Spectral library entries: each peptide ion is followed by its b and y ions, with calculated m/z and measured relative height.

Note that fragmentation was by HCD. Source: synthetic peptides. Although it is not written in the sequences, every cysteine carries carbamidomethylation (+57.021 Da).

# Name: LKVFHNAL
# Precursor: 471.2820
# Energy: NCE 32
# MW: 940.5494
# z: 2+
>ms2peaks
(132.102 38.0) <y1>
(203.139 27.0) <y2>
(242.186 55.0) <b2>
(313.195 9.0) <b5++>
(317.182 17.0) <y3>
(341.255 19.0) <b3>
(370.216 49.0) <b6++>
(405.735 40.0) <b7++>
(454.241 100.0) <y4>
(488.323 5.0) <b4>
(601.309 52.0) <y5>
(625.382 30.0) <b5>
(700.378 99.0) <y6>
(739.425 7.0) <b6>
(810.462 9.0) <b7>
(828.473 55.0) <y7>

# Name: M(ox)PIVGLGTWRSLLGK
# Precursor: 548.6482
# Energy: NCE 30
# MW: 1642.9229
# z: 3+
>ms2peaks
(147.113 10.0) <y1>
(204.134 20.0) <y2>
(245.095 12.9) <b2>
(317.218 5.7) <y3>
(358.180 20.0) <b3>
(457.248 5.7) <b4>
(480.785 2.9) <y8++>
(509.296 11.4) <y9++>
(517.334 2.9) <y5>
(565.838 14.3) <y10++>
(594.348 100.0) <y11++>
(643.883 75.7) <y12++>
(664.363 2.9) <b12++>
(673.436 2.9) <y6>
(700.425 35.7) <y13++>
(720.905 2.9) <b13++>
(748.951 41.4) <y14++>
(859.515 2.9) <y7>
(1017.584 10.0) <y9>
(1187.690 7.1) <y11>
(1286.758 2.9) <y12>

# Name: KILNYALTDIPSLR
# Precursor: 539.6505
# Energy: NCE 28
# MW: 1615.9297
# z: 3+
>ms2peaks
(175.119 2.0) <y1>
(236.648 23.0) <y4++>
(293.190 2.0) <y5++>
(352.211 8.0) <b6++>
(355.270 2.0) <b3>
(375.235 4.0) <y3>
(401.227 2.0) <y7++>
(408.753 2.0) <b7++>
(459.276 4.0) <b8++>
(469.313 3.0) <b4>
(472.288 100.0) <y4>
(516.790 3.0) <b9++>
(585.372 13.0) <y5>
(632.377 12.0) <b5>
(700.399 18.0) <y6>
(703.414 22.0) <b6>
(801.446 16.0) <y7>
(816.498 14.0) <b7>
(914.531 6.0) <y8>
(917.545 2.0) <b8>
(1032.572 25.0) <b9>
(1145.656 2.0) <b10>

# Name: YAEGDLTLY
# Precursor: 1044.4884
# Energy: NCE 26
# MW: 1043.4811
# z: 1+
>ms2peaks
(235.108 9.6) <b2>
(295.165 12.0) <y2>
(364.150 18.1) <b3>
(396.213 7.2) <y3>
(421.172 6.0) <b4>
(509.297 7.2) <y4>
(536.199 66.3) <b5>
(624.324 1.2) <y5>
(649.283 71.1) <b6>
(681.345 3.6) <y6>
(750.330 100.0) <b7>
(810.388 14.5) <y7>
(863.415 69.9) <b8>
(881.425 4.8) <y8>

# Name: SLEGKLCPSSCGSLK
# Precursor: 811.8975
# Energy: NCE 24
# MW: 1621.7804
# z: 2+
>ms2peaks
(147.113 11.0) <y1>
(201.123 18.0) <b2>
(260.197 6.0) <y2>
(330.166 8.0) <b3>
(387.187 8.0) <b4>
(404.250 3.0) <y4>
(515.282 24.0) <b5>
(564.281 7.0) <y5>
(618.807 17.0) <y11++>
(628.366 45.0) <b6>
(647.318 74.0) <y12++>
(651.313 7.0) <y6>
(682.303 3.0) <b13++>
(711.839 53.0) <y13++>
(738.345 4.0) <y7>
(768.381 8.0) <y14++>
(788.397 57.0) <b7>
(835.398 100.0) <y8>
(972.482 3.0) <b9>
(995.428 72.0) <y9>
(1108.513 71.0) <y10>
(1236.608 6.0) <y11>
(1293.629 14.0) <y12>
(1363.598 3.0) <b13>
(1422.672 7.0) <y13>
(1476.682 8.0) <b14>

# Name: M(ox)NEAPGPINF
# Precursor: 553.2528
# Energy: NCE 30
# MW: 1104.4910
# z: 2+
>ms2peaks
(166.086 60.0) <y1>
(262.086 29.0) <b2>
(280.129 68.0) <y2>
(391.128 35.0) <b3>
(393.213 1.0) <y3>
(462.165 66.0) <b4>
(490.266 6.0) <y4>
(547.287 2.0) <y5>
(559.218 2.0) <b5>
(616.240 100.0) <b6>
(644.340 32.0) <y6>
(713.292 7.0) <b7>
(715.377 3.0) <y7>
(826.376 25.0) <b8>
(940.419 4.0) <b9>